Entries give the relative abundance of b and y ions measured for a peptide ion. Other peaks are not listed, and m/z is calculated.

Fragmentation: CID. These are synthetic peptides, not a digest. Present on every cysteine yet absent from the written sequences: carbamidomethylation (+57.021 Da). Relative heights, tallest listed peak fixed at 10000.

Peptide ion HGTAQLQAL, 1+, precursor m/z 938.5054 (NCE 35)
{296.135, 200} <b3+>
{331.198, 100} <y3+>
{367.172, 400} <b4+>
{495.231, 2000} <b5+>
{572.340, 300} <y5+>
{608.315, 4800} <b6+>
{643.377, 300} <y6+>
{736.374, 6699} <b7+>
{744.425, 400} <y7+>
{801.446, 700} <y8+>
{807.411, 10000} <b8+>

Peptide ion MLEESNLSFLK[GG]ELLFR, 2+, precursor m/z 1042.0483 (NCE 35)
{322.187, 500} <y2+>
{374.174, 300} <b3+>
{435.271, 1100} <y3+>
{503.217, 400} <b4+>
{548.355, 1600} <y4+>
{590.249, 300} <b5+>
{633.864, 200} <y9++>
{677.398, 3101} <y5+>
{690.406, 200} <y10++>
{704.292, 400} <b6+>
{747.427, 400} <y11++>
{768.374, 300} <b12++>
{790.943, 300} <y12++>
{817.376, 1000} <b7+>
{824.916, 900} <b13++>
{855.465, 1100} <y13++>
{881.458, 600} <b14++>
{904.408, 1200} <b8+>
{919.536, 10000} <y6+>
{976.528, 800} <y15++>
{1032.620, 2700} <y7+>
{1051.476, 500} <b9+>
{1164.561, 5298} <b10+>
{1179.688, 1801} <y8+>
{1266.720, 6899} <y9+>
{1379.805, 1200} <y10+>
{1406.698, 700} <b11+>
{1493.848, 800} <y11+>
{1535.741, 2200} <b12+>
{1580.880, 1200} <y12+>
{1648.825, 1000} <b13+>
{1709.922, 200} <y13+>
{1761.909, 700} <b14+>
{1838.965, 300} <y14+>
{1908.978, 1600} <b15+>

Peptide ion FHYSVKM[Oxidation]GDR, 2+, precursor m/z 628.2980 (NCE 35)
{285.135, 6665} <b2+>
{347.167, 278} <y3+>
{448.198, 3611} <b3+>
{486.234, 1389} <y8++>
{494.203, 1111} <y4+>
{535.230, 833} <b4+>
{541.242, 833} <b9++>
{554.764, 3611} <y9++>
{622.298, 2222} <y5+>
{634.298, 555} <b5+>
{721.366, 833} <y6+>
{762.393, 555} <b6+>
{808.398, 5000} <y7+>
{971.461, 10000} <y8+>
{1081.477, 1945} <b9+>
{1108.520, 555} <y9+>

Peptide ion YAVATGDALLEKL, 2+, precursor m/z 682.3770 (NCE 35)
{235.108, 3000} <b2+>
{260.197, 3000} <y2+>
{334.176, 3000} <b3+>
{389.239, 2300} <y3+>
{405.213, 1801} <b4+>
{480.274, 300} <y9++>
{502.324, 3899} <y4+>
{506.261, 1899} <b5+>
{515.793, 200} <y10++>
{563.282, 500} <b6+>
{565.327, 2800} <y11++>
{600.845, 200} <y12++>
{615.408, 1700} <y5+>
{616.830, 3101} <b12++>
{686.445, 400} <y6+>
{749.346, 1000} <b8+>
{801.472, 1500} <y7+>
{858.493, 8799} <y8+>
{862.430, 3401} <b9+>
{959.541, 8501} <y9+>
{975.515, 3501} <b10+>
{1030.578, 10000} <y10+>
{1104.557, 9199} <b11+>
{1129.646, 4399} <y11+>
{1200.683, 300} <y12+>
{1232.652, 400} <b12+>

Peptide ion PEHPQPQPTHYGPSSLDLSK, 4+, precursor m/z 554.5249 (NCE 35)
{227.103, 300} <b2+>
{234.145, 200} <y2+>
{295.140, 2200} <b5++>
{343.666, 400} <b6++>
{347.229, 800} <y3+>
{364.162, 3601} <b3+>
{375.206, 100} <y7++>
{383.853, 400} <b10+++>
{407.696, 2900} <b7++>
{423.732, 1100} <y8++>
{438.207, 500} <b11+++>
{452.243, 200} <y9++>
{457.214, 900} <b12+++>
{461.214, 200} <b4+>
{462.256, 400} <y4+>
{467.905, 400} <y13+++>
{518.576, 300} <b14+++>
{533.774, 1400} <y10++>
{542.942, 3401} <y15+++>
{575.340, 1500} <y5+>
{589.273, 5098} <b5+>
{602.304, 400} <y11++>
{617.979, 3401} <y17+++>
{623.624, 500} <b17+++>
{652.828, 100} <y12++>
{656.807, 100} <b11++>
{662.372, 300} <y6+>
{663.666, 200} <y18+++>
{685.318, 400} <b12++>
{686.326, 300} <b6+>
{690.329, 100} <b19+++>
{701.354, 9902} <y13++>
{706.680, 200} <y19+++>
{749.404, 200} <y7+>
{777.360, 200} <b14++>
{814.384, 10000} <b7+>
{820.876, 300} <b15++>
{846.457, 500} <y8+>
{903.478, 800} <y9+>
{934.932, 300} <b17++>
{1066.542, 300} <y10+>

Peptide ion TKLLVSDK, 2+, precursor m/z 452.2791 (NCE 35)
{147.113, 471} <y1+>
{228.663, 353} <b4++>
{230.150, 2588} <b2+>
{262.140, 353} <y2+>
{281.166, 118} <y5++>
{337.708, 235} <y6++>
{343.234, 1412} <b3+>
{349.172, 1412} <y3+>
{379.226, 118} <b7++>
{401.755, 471} <y7++>
{448.240, 235} <y4+>
{555.386, 941} <b5+>
{561.324, 3765} <y5+>
{642.419, 471} <b6+>
{674.408, 10000} <y6+>
{757.445, 1294} <b7+>

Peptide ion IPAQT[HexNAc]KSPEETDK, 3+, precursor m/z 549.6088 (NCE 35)
{211.144, 556} <b2+>
{359.666, 1388} <y6++>
{363.187, 833} <y3+>
{403.182, 833} <y7++>
{410.240, 556} <b4+>
{465.251, 833} <b7++>
{492.230, 833} <y4+>
{513.777, 278} <b8++>
{619.293, 278} <y9++>
{683.323, 833} <y10++>
{718.841, 6386} <y11++>
{750.857, 2776} <b12++>
{767.368, 10000} <y12++>
{805.357, 1388} <y7+>
{842.462, 556} <b6+>

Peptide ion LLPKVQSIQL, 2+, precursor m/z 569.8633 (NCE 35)
{227.175, 1100} <b2+>
{260.160, 1100} <y2+>
{373.245, 200} <y3+>
{440.287, 100} <b8++>
{456.779, 10000} <y8++>
{460.277, 600} <y4+>
{504.316, 3000} <b9++>
{513.321, 300} <y9++>
{551.392, 700} <b5+>
{588.335, 200} <y5+>
{679.450, 900} <b6+>
{766.482, 200} <b7+>
{879.566, 1899} <b8+>
{912.551, 3101} <y8+>